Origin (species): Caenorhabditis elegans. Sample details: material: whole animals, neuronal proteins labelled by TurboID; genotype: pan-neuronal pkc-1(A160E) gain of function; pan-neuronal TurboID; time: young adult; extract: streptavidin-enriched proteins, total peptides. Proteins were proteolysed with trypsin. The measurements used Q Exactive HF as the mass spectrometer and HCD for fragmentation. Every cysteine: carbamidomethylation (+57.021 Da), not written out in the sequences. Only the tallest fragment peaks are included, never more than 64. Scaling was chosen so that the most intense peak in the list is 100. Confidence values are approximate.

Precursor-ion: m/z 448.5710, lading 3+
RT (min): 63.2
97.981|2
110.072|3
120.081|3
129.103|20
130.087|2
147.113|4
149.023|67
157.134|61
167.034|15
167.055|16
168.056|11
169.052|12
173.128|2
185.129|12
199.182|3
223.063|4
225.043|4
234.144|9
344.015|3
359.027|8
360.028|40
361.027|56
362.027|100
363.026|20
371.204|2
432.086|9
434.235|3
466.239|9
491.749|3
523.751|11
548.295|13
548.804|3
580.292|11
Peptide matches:
  AILDM[Oxidation]GDKIHSK (99%)
Chemical formula: C57H98N16O19S
Precursor error: -0.2 ppm
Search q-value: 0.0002
Protein match: Propionyl-CoA carboxylase alpha chain, mitochondrial (pcca-1, Q19842)
Protein positions: 156-167
Species: Caenorhabditis elegans
Measured neutral mass: 1342.691 Da
Marked peaks: 147.11 y1 +K, 234.14 y2 +S, 371.20 y3 +H, 466.24 y8^2, 523.75 y9^2 +D, 580.29 y10^2 +L, 185.13 b2 +AI, 129.10 y1-18, 130.09 y1-17, 434.24 y8-64^2, 491.75 y9-64^2, 548.30 y10-64^2, 157.13 a2, 110.07 imm. H